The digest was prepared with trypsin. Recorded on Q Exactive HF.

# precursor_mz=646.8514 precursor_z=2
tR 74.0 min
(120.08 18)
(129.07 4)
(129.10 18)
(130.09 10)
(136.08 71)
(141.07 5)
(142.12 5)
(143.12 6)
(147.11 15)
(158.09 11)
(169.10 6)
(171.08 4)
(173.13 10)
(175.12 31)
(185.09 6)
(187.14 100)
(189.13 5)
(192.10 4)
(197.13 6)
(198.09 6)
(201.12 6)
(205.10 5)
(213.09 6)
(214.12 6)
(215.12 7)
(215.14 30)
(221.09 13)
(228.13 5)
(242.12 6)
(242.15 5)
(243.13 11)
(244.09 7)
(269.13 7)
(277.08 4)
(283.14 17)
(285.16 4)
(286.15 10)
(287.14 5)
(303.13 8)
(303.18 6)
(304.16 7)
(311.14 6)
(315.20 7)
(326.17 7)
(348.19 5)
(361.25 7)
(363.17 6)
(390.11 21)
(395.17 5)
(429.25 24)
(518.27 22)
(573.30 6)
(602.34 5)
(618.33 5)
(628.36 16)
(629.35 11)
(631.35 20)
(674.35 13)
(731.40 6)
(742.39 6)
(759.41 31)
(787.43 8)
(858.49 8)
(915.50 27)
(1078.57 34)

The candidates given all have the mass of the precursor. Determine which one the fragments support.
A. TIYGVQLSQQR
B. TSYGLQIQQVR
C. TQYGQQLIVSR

Answer: A, TIYGVQLSQQR. Series b and y, matched ions: 9 for A, 1 for B and 1 for C.

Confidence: firm
Peak annotations: {"175.12": "y_1 +R", "303.18": "y_2 +Q", "518.27": "y_4 +SQ", "631.35": "y_5 +L", "759.41": "y_6 +Q", "858.49": "y_7 +V", "915.50": "y_8 +G", "1078.57": "y_9 +Y", "215.14": "b_2 +TI", "158.09": "y_1-NH3", "286.15": "y_2-NH3", "742.39": "y_6-NH3", "197.13": "b_2-H2O", "187.14": "a_2", "173.13": "internal LS-CO", "201.12": "internal LS", "221.09": "internal YG", "228.13": "internal VQ", "242.15": "internal QL", "285.16": "internal GVQ", "136.08": "immonium Y"}